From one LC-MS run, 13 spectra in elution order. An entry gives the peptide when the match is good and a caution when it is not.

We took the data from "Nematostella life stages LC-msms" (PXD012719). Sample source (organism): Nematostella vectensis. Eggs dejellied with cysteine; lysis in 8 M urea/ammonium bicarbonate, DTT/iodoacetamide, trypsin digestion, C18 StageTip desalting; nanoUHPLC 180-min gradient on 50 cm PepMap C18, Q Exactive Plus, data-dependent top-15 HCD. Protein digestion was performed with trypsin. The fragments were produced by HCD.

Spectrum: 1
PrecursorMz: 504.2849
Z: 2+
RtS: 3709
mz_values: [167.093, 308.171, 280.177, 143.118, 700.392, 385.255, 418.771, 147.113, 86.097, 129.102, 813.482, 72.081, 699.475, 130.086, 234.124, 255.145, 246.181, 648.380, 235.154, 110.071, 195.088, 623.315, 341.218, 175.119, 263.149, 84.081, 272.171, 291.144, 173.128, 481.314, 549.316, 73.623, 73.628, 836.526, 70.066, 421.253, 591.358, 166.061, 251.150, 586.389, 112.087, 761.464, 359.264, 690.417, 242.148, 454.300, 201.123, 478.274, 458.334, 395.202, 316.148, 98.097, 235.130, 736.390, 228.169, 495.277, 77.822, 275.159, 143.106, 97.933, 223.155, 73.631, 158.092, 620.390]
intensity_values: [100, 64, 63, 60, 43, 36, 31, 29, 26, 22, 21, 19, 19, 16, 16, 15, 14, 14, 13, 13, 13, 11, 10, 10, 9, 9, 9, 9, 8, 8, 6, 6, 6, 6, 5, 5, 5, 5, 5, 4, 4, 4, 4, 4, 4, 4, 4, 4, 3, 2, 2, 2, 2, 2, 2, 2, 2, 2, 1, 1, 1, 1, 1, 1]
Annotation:
ion	m/z
a1	167.093
b2	308.171
a2	280.177
y6	700.392
y3	385.255
imm L/I	86.097
y7	813.482
y2-NH3	255.145
imm H	110.071
b5	623.315
y1	175.119
y2	272.171
IS-CO internal	173.128
imm P	70.066
imm R-NH3	112.087
IS internal	201.123
b3	395.202
SLD internal	316.148
precursor-H2O(2+)	495.277
y1-NH3	158.092
Suggested sequence: H(cam)ISLDIPR (confidence 0.80); (cam)-HISLDIPR (confidence 0.10)
Species: Nematostella vectensis

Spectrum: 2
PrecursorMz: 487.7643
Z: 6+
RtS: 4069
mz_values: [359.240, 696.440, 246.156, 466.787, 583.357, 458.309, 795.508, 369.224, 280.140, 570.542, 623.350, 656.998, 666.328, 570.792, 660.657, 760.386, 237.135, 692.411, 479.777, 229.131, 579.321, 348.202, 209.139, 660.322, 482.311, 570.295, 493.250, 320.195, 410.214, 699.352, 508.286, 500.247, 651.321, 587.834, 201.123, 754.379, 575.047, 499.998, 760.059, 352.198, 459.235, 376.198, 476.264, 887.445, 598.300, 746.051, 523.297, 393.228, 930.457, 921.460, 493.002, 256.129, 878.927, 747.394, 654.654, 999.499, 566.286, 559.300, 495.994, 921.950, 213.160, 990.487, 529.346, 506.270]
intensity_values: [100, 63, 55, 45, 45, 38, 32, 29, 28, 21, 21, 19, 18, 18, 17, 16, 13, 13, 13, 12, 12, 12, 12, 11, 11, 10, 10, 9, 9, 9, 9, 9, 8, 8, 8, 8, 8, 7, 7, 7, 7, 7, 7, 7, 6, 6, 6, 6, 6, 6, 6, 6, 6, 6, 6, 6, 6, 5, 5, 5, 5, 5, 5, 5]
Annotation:
ion	m/z
y3	359.240
y2	246.156
y4	458.309
b17(3+)	666.328
y2-NH3	229.131
b3	410.214
b18(3+)	699.352
b6-NH3	754.379
THI internal	352.198
b4	523.297
b16(2+)	930.457
b16-H2O(2+)	921.460
b2-NH3	256.129
b16-NH3(2+)	921.950
b17-NH3(2+)	990.487
y5	529.346
b4-NH3	506.270
Suggested sequence: (carb)-KTHIFTGNTDQHHIVSHVISPAVIAR (confidence 0.40)

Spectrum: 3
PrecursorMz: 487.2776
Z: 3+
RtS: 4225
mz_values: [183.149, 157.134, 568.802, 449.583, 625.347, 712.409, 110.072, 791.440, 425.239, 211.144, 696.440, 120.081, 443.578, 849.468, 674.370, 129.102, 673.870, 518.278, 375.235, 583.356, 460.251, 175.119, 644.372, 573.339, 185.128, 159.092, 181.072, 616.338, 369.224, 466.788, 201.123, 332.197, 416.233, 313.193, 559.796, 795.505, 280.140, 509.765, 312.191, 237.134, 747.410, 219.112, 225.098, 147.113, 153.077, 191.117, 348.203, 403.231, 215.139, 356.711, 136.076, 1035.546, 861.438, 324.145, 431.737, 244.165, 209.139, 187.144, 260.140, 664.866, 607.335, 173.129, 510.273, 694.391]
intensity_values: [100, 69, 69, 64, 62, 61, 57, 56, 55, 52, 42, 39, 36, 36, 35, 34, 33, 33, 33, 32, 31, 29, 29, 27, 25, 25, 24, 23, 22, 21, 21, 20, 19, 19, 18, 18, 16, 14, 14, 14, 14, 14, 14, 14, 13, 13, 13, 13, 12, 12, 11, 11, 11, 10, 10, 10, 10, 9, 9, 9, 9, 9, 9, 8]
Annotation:
ion	m/z
a2	183.149
y9(2+)	568.802
y11(3+)	449.583
y10(2+)	625.347
y6	712.409
imm H	110.072
y7(2+)	425.239
b2	211.144
y7	849.468
y11(2+)+i	674.370
y11(2+)	673.870
y8(2+)	518.278
y3	375.235
y1	175.119
imm W	159.092
y10-H2O(2+)	616.338
IS internal	201.123
y7-H2O(2+)	416.233
y5(2+)	313.193
y9-H2O(2+)	559.796
y8-NH3(2+)	509.765
PLT internal	312.191
HS internal	225.098
LT internal	215.139
y6(2+)	356.711
y8	1035.546
WH internal	324.145
LT-CO internal	187.144
y11-H2O(2+)	664.866
IS-CO internal	173.129
Suggested sequence: LPLTWHSHISLR (confidence 0.99)
Stretches of unproven order: H8-I9, S10-L11

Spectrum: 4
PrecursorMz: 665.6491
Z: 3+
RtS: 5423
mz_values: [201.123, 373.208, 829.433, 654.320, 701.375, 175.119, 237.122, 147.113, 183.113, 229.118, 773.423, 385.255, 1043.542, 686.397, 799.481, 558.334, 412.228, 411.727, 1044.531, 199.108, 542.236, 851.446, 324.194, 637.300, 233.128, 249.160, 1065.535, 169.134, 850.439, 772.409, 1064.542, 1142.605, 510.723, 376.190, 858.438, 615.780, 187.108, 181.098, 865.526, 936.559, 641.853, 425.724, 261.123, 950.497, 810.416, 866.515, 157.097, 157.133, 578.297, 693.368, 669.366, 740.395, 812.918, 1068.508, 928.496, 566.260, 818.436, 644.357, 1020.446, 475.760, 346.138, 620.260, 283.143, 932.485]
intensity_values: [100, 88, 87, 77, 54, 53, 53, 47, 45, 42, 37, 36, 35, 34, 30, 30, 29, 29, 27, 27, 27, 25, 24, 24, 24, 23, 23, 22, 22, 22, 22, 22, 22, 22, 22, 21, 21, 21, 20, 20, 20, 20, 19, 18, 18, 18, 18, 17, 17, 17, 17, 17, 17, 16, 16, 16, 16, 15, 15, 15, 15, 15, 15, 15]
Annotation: none made
Suggested sequence: unknown

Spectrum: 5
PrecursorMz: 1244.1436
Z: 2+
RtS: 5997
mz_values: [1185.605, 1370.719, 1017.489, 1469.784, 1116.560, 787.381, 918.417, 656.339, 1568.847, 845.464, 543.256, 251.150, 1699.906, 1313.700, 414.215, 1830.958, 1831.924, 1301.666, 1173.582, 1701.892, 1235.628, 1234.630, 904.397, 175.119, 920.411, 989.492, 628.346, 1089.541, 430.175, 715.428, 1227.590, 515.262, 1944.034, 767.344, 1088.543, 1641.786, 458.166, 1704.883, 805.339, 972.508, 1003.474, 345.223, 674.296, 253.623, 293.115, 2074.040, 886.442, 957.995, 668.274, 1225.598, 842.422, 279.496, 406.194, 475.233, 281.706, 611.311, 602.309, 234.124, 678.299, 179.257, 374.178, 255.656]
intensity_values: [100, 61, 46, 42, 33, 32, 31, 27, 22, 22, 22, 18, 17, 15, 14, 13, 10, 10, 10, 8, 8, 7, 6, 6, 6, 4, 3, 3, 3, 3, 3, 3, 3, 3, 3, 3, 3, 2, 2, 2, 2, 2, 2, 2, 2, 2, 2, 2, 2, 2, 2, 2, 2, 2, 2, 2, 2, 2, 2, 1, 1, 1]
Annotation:
ion	m/z
y11	1185.605
y13	1370.719
b8	1017.489
b13	1469.784
b9	1116.560
b6	787.381
b7	918.417
b5	656.339
y15	1568.847
y7	845.464
b4	543.256
b2	251.150
y16	1699.906
y12	1313.700
b3	414.215
y17	1830.958
b11	1301.666
b10	1173.582
precursor-H2O(2+)	1234.630
y1	175.119
a8	989.492
a5	628.346
y10+i	1089.541
HYE internal	430.175
a4	515.262
y18	1944.034
y10	1088.543
b15	1641.786
y18(2+)	972.508
y3	345.223
YE internal	293.115
YEI internal	406.194
Suggested sequence: LHYEIMMVVGKPAGDVIC(cam)QVAR at M+1 (confidence 0.99)
Species: Nematostella vectensis | Stretches of unproven order: L1-H2, G14-D15, V16-Q19, V20-A21

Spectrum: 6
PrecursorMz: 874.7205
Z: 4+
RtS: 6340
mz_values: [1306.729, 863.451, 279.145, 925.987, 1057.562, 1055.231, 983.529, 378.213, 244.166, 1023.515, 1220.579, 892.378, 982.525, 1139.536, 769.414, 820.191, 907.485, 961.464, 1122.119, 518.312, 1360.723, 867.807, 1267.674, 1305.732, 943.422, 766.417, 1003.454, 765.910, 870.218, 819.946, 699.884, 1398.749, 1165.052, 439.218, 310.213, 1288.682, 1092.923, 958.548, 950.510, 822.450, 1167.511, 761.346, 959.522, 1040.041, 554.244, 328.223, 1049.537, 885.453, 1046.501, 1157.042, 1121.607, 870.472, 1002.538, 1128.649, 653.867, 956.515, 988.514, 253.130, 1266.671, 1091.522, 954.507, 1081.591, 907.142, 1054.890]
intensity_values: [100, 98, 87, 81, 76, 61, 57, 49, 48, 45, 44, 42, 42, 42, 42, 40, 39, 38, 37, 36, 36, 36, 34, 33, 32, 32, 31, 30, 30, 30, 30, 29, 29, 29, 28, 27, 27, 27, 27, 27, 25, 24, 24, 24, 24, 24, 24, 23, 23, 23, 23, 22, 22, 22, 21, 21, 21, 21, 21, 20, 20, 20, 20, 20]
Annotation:
ion	m/z
y7	863.451
y17(2+)	925.987
y29(3+)+i	1055.231
y11	1220.579
y18(2+)	982.525
b14(2+)+i	766.417
b14(2+)	765.910
b13-NH3(2+)	699.884
b13-NH3	1398.749
y3	439.218
PLV internal	310.213
b15(2+)	822.450
b9	959.522
y19(2+)	1040.041
y4	554.244
b21-H2O(2+)	1128.649
y25(3+)	907.142
y29(3+)	1054.890
Suggested sequence: AFLSEVKPSITNKDIPILLGHGNADPLVDYEK at M+2 (confidence 0.90)
Species: Nematostella vectensis | Stretches of unproven order: A1-L3, S4-K7, P8-S9, I10-K13, P16-H21, G22-D25, P26-V28, Y30-K32

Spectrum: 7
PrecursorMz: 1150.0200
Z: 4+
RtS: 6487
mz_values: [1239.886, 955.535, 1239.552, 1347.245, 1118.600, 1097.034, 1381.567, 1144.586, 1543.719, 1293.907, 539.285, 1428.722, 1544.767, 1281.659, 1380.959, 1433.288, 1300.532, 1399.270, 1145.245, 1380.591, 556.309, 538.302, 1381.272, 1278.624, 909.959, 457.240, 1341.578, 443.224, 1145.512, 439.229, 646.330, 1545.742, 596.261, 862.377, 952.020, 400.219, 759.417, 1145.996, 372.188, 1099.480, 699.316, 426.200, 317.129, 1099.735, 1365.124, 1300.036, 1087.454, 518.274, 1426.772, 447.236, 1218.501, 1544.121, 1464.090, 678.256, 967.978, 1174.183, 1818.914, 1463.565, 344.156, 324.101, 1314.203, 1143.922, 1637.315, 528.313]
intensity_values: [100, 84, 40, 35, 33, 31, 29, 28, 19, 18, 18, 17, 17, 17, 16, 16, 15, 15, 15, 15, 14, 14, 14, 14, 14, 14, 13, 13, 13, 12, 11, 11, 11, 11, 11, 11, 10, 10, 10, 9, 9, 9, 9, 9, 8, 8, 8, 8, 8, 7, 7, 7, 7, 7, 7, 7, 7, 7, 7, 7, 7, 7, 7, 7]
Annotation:
ion	m/z
y31(3+)+i	1239.886
y8	955.535
y31(3+)	1239.552
y33(3+)	1347.245
y9	1118.600
y32(3+)	1293.907
b6-NH3	539.285
y11	1428.722
y10	1281.659
y35(3+)	1399.270
precursor-NH3(4+)	1145.245
b6	556.309
b6-H2O	538.302
y20(2+)	1278.624
y14(2+)	909.959
b5	457.240
b5-H2O	439.229
y5	646.330
b8-NH3	862.377
b4	400.219
y6	759.417
NTGV internal	372.188
b7-NH3	699.316
GVC(cam) internal	317.129
y4	518.274
y3	447.236
y14	1818.914
C(cam)Y internal	324.101
a6	528.313
Suggested sequence: AINTGVC(cam)YPTSFMGC(cam)HAGDKESYDDFKDFYYPVIQAYHK at M+2 (confidence 0.90)
Stretches of unproven order: A1-T4, P9-D19, K20-D25, F26-D28, P32-V33, Y37-K39

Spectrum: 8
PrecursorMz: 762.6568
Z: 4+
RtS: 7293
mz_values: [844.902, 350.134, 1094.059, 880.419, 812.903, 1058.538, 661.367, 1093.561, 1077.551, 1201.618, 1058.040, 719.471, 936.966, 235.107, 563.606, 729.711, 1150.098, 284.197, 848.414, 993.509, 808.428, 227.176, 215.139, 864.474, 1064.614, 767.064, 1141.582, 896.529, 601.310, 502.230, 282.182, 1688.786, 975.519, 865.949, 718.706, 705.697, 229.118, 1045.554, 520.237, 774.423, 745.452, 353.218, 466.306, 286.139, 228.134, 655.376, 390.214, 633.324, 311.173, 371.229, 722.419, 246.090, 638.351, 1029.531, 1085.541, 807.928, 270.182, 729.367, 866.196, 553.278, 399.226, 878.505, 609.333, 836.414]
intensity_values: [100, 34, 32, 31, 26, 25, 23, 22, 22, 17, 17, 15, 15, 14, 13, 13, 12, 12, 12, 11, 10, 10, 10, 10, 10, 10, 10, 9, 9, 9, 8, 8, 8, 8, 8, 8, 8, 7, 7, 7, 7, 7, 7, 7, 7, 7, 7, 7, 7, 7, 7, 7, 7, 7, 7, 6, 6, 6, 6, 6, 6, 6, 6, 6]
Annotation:
ion	m/z
b3	350.134
y20(2+)+i	1094.059
y19(2+)+i	1058.538
y5	661.367
y20(2+)	1093.561
y10	1201.618
y19(2+)	1058.040
b2	235.107
y21(2+)	1150.098
IGI internal	284.197
y14(2+)+i	808.428
y15(2+)	864.474
y21(3+)	767.064
y21-NH3(2+)	1141.582
y10(2+)	601.310
b5-H2O	502.230
y8	975.519
y19(3+)	705.697
b5	520.237
DIG internal	286.139
b6	633.324
y18(2+)	1029.531
y14(2+)	807.928
LGV internal	270.182
y20(3+)	729.367
DIGI internal	399.226
Suggested sequence: SFDIGIILAGTNDLGVKEPEEGKPLFER at M+3 (confidence 0.90)
Stretches of unproven order: S1-F2, I4-G5, T11-D13, G15-E18, P19-E20, E21-K23, P24-R28

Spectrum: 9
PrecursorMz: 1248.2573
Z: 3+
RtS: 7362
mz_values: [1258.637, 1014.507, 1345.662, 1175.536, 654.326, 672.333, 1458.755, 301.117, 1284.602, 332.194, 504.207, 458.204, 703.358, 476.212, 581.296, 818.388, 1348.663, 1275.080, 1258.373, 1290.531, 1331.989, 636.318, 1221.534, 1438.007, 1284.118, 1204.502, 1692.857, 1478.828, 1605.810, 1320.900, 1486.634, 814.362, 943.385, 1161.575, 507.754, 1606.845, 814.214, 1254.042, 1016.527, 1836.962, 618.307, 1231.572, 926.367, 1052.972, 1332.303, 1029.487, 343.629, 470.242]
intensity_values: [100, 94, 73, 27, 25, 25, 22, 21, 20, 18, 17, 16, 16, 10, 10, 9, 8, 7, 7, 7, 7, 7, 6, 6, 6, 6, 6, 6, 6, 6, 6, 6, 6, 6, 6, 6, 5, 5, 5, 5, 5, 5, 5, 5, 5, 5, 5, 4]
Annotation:
ion	m/z
y11	1258.637
y9	1014.507
y12	1345.662
b10	1175.536
b6-H2O	654.326
b6	672.333
y13	1458.755
y3	332.194
PNYE internal	504.207
b4-H2O	458.204
y6	703.358
b4	476.212
y10(2+)	581.296
y7	818.388
y24-NH3(2+)	1275.080
y15	1692.857
y14	1605.810
y10	1161.575
y9(2+)	507.754
Suggested sequence: WSTTPVPNYEPGSNESQSSSFLSPFPVDEEINAK at M+2 (confidence 0.80); WSTTPVPNYEPGSN(deam)ESQSSSFLSPFPVDEEINAK at M+1 (confidence 0.05)
Species: Nematostella vectensis

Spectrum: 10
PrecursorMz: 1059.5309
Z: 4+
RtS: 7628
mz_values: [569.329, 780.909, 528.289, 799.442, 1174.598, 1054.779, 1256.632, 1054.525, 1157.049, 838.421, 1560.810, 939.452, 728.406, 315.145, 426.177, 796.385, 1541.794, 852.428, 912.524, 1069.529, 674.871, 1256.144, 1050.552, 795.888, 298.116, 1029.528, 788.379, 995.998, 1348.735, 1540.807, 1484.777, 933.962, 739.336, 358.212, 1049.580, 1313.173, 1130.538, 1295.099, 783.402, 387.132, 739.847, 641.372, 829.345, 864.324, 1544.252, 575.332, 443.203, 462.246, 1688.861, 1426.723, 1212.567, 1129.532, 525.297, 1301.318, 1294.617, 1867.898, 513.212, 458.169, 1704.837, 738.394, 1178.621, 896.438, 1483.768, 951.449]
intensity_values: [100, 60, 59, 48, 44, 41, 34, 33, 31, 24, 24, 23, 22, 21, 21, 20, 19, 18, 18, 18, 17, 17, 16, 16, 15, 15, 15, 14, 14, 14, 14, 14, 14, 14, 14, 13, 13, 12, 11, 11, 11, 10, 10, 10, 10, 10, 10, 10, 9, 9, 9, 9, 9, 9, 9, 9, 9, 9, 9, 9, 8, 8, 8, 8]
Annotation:
ion	m/z
y15(2+)	780.909
y5	528.289
y8	799.442
y22(2+)	1174.598
precursor-NH3(4+)	1054.779
precursor-H2O(4+)	1054.525
y16(2+)	838.421
y15	1560.810
y18(2+)	939.452
y7	728.406
b2	315.145
b3-NH3	426.177
b14-H2O(2+)	796.385
y9	912.524
y20(2+)	1069.529
y13(2+)	674.871
b2-NH3	298.116
y28(3+)	1029.528
y19(2+)	995.998
y13	1348.735
PLF internal	358.212
y10	1049.580
b10-H2O+i	1130.538
y22(3+)	783.402
y6	641.372
b7-NH3	829.345
b3	443.203
y26(2+)	1426.723
b10-H2O	1129.532
y10(2+)	525.297
b16-H2O	1867.898
b4-NH3	513.212
b15-H2O	1704.837
y11	1178.621
Suggested sequence: QWQSTNTSLTPHN(deam)LIYPLFISDDPDGLEHIASLPGQAR at M+2 (confidence 0.65); QWQSTNTSLTPHNLIYPLFISDDPDGLEHIASLPGQAR at M+3 (confidence 0.25)
Species: Nematostella vectensis

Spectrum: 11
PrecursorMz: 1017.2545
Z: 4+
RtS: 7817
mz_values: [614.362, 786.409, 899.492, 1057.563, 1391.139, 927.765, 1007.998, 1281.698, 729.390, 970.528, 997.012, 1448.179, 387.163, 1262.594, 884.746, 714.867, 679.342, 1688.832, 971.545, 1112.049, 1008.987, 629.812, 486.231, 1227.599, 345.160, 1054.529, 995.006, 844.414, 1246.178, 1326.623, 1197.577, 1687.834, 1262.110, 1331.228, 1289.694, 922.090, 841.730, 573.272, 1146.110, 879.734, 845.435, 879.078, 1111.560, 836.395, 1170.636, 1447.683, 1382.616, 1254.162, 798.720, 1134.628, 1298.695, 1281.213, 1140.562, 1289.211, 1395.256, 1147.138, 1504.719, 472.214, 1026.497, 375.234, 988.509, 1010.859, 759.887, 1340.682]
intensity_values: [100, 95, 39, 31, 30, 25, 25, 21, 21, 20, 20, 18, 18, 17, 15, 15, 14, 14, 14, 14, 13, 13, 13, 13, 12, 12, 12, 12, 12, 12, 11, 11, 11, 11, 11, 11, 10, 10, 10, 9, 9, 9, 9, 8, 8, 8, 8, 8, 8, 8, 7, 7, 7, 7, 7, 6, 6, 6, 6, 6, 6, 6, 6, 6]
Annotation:
ion	m/z
y6	614.362
y8	786.409
y9	899.492
y11	1057.563
b26(2+)	1391.139
b26(3+)	927.765
y7	729.390
y10	970.528
b19(2+)	997.012
b27(2+)+i	1448.179
b25(3+)	884.746
b14(2+)	714.867
b13(2+)	679.342
b12(2+)	629.812
b20(2+)	1054.529
b25(2+)	1326.623
b23(2+)	1197.577
b24(2+)	1262.110
b24(3+)	841.730
b11(2+)	573.272
b21(2+)	1111.560
y12	1170.636
b27(2+)	1447.683
b26-NH3(2+)	1382.616
b23(3+)	798.720
y3	375.234
b19-NH3(2+)	988.509
Suggested sequence: HAGDTHQLVEGLVAINHSIDNGDEEELLSALGDPAASIR at M+2 (confidence 0.95)
Species: Nematostella vectensis | Stretches of unproven order: H1-G11, I15-I19, G22-D23, P34-A36, S37-R39

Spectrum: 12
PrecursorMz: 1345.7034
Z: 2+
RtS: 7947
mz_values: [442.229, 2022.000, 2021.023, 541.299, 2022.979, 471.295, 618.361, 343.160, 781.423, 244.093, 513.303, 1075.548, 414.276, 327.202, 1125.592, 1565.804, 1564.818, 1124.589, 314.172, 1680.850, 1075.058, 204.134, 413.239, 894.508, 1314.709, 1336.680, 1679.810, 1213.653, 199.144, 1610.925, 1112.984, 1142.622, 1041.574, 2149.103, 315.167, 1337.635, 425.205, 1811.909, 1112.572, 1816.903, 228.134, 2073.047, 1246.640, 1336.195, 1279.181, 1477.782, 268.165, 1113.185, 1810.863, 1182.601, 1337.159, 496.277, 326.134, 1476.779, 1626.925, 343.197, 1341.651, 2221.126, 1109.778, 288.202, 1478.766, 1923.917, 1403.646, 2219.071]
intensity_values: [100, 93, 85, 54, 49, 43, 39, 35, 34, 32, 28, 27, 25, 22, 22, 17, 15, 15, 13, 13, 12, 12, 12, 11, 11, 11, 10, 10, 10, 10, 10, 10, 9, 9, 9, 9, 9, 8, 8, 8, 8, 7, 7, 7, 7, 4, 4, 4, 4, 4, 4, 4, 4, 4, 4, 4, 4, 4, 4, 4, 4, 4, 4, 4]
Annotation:
ion	m/z
b4	442.229
y18	2021.023
b5	541.299
y5	471.295
y6	618.361
VQD internal	343.160
y7	781.423
QD internal	244.093
a5	513.303
y4	414.276
b3	327.202
b10	1125.592
y14	1564.818
y20(2+)	1124.589
y19(2+)	1075.058
y2	204.134
y8	894.508
y12	1314.709
precursor-NH3(2+)	1336.680
y11	1213.653
b2	199.144
y10	1142.622
y9	1041.574
y19	2149.103
b4-NH3	425.205
VQ internal	228.134
precursor-H2O(2+)	1336.195
y13	1477.782
GPL internal	268.165
y16	1810.863
DVK internal	343.197
Suggested sequence: VVQDVKPLMDSYTATFLYFGPLGK at M+1 (confidence 0.99)
Species: Nematostella vectensis | Stretches of unproven order: P7-L8, M9-D10, P21-L22, G23-K24

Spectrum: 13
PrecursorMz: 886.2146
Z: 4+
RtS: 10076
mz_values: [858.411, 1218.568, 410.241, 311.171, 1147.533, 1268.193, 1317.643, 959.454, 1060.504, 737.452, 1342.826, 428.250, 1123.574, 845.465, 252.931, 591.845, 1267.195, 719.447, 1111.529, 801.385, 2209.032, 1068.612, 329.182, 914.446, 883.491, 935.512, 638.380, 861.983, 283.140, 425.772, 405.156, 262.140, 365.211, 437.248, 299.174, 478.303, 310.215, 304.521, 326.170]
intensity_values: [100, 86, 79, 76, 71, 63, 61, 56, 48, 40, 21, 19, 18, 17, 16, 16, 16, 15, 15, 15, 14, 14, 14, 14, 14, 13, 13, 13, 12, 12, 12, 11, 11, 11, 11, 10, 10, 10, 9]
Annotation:
ion	m/z
y7	858.411
y11	1218.568
b4-H2O	410.241
b3-H2O	311.171
y10	1147.533
y12	1317.643
y8	959.454
y9	1060.504
b7	737.452
b4	428.250
b7-H2O	719.447
y6	801.385
b3	329.182
b6	638.380
y3	437.248
Suggested sequence: IQSVPLVIGQFLEAVDQNTGIVASTTGSNYYVR at M+2 (confidence 0.75); IQSVPLVIGQFLEAVDQN(deam)TGIVASTTGSNYYVR at M+1 (confidence 0.10)